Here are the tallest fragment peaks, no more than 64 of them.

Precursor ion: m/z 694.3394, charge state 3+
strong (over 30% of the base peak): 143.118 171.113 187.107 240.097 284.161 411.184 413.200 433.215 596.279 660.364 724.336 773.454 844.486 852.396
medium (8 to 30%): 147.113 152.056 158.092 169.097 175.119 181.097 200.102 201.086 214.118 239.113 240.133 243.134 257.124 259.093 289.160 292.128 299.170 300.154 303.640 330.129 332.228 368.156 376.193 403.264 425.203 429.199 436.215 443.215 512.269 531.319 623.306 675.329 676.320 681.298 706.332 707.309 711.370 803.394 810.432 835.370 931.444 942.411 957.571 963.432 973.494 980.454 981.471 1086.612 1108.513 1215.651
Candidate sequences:
  VAQPK(cm)EVYQQQQYGSGGR | 70%
Observed mass: 2079.996 Da
Peaks accounted for: 175.12 (y1 +R); 289.16 (y3 +GG); 376.19 (y4 +S); 433.22 (y5 +G); 596.28 (y6 +Y); 724.34 (y7 +Q); 852.40 (y8 +Q); 980.45 (y9 +Q); 1108.51 (y10 +Q); 171.11 (b2 +VA); 299.17 (b3 +Q); 711.37 (b6 +PK(cm)E); 810.43 (b7 +V); 973.49 (b8 +Y); 158.09 (y1-NH3); 706.33 (y7-H2O); 707.31 (y7-NH3); 835.37 (y8-NH3); 963.43 (y9-NH3); 143.12 (a2); 200.10 (int(AQ)); 257.12 (int(QQ)); 284.16 (int(PK(cm))); 292.13 (int(YQ)); 413.20 (int(PK(cm)E)); 512.27 (int(PK(cm)EV)); 675.33 (int(PK(cm)EVY)); 803.39 (int(PK(cm)EVYQ))

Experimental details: Species listed for the study: Caenorhabditis elegans and Homo sapiens. Peptides were produced with trypsin as the protease. MS instrument: Q Exactive HF | fragmentation: HCD.